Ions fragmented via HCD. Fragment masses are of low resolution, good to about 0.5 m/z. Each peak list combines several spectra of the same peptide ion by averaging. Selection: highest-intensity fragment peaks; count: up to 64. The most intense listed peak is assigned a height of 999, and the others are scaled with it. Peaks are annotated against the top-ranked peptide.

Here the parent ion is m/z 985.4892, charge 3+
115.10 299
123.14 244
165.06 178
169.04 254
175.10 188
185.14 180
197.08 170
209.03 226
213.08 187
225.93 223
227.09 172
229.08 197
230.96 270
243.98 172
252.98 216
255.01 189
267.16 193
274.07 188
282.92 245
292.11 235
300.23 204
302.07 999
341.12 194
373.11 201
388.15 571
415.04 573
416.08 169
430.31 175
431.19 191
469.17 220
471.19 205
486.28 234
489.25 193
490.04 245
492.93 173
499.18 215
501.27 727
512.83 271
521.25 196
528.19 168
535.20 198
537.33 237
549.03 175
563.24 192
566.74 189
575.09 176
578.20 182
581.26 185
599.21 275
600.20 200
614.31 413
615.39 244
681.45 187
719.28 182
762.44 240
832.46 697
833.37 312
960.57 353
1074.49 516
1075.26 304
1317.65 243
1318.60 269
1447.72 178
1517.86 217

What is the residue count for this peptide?
Number of residues: 26.

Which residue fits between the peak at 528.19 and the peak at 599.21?
The gap is 71.02, which matches alanine (A), residue mass 71.04.

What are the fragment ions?
175.10  y1+
388.15  y3+
501.27  y4+
614.31  y5+
832.46  y7+
960.57  y8+
1074.49  y9+
1317.65  y11+
1517.86  y13+
230.96  b2+
302.07  b3+
415.04  b4+
528.19  b5+
599.21  b6+
300.23  b6++
762.44  b7+
719.28  b13++
213.08  b2-H2O+
581.26  b6-H2O+
274.07  y2+ or a3+
416.08  b4+ M+1
833.37  y7+ M+1

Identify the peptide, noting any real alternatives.
1. DDALLAYQTAFDLAENENQAFLLNVR [near certain]

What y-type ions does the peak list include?
y1, y3, y4, y5, y7, y8, y9, y11 and y13.

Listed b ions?
b2, b3, b4, b5, b6, b7 and b13.

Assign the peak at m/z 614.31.
Peak m/z 614.31 -> y5+: the last 5 residues (LLNVR), charge 1+.